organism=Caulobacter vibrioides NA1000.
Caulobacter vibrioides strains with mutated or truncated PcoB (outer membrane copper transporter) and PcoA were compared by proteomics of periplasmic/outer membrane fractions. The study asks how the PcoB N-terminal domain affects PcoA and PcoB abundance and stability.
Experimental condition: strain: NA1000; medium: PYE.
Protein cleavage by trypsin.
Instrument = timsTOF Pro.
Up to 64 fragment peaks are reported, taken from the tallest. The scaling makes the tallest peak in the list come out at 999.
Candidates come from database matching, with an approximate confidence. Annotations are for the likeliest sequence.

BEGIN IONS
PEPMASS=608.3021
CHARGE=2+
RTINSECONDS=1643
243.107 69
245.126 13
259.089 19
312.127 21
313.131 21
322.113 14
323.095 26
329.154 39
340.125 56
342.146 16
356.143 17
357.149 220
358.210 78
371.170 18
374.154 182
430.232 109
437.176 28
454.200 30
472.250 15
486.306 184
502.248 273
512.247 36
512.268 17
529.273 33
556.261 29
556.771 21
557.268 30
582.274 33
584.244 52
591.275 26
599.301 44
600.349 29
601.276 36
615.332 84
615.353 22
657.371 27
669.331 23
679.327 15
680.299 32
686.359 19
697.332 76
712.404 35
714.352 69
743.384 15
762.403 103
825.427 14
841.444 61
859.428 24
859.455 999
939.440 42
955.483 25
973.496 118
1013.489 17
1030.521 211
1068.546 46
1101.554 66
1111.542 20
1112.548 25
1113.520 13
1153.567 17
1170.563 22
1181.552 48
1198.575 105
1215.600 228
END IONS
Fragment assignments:
- 243.107: b(3)
- 245.126: int. PF
- 259.089: y(2)-H2O
- 329.154: a(4)
- 340.125: b(4)-NH3
- 356.143: y(3)-H2O
- 357.149: b(4)
- 358.210: int. PFL
- 374.154: y(3)
- 430.232: y(7)^2+
- 437.176: b(5)-NH3
- 454.200: b(5)
- 486.306: int. PFLK
- 502.248: y(4)
- 584.244: b(6)-NH3
- 599.301: prec-H2O^2+
- 601.276: b(6)
- 615.332: y(5)
- 686.359: a(7)
- 697.332: b(7)-NH3
- 712.404: int. PFLKPE
- 714.352: b(7)
- 762.403: y(6)
- 825.427: b(8)-NH3
- 841.444: y(7)-H2O
- 859.455: y(7)
- 955.483: y(8)-H2O
- 973.496: y(8)
- 1013.489: y(9)-NH3
- 1030.521: y(9)
- 1068.546: b(10)
- 1101.554: y(10)
- 1215.600: prec
Interpretation: NAGNPFLKPEE, 0.99
Modifications: none; Formula: C54H82N14O18; Matched intensity: 81%; Source protein: TonB-dependent outer membrane receptor ChvT (chvT, A0A0H3CCA6); Measured neutral mass: 1214.590 Da; Residues the ladder does not order: P9-E10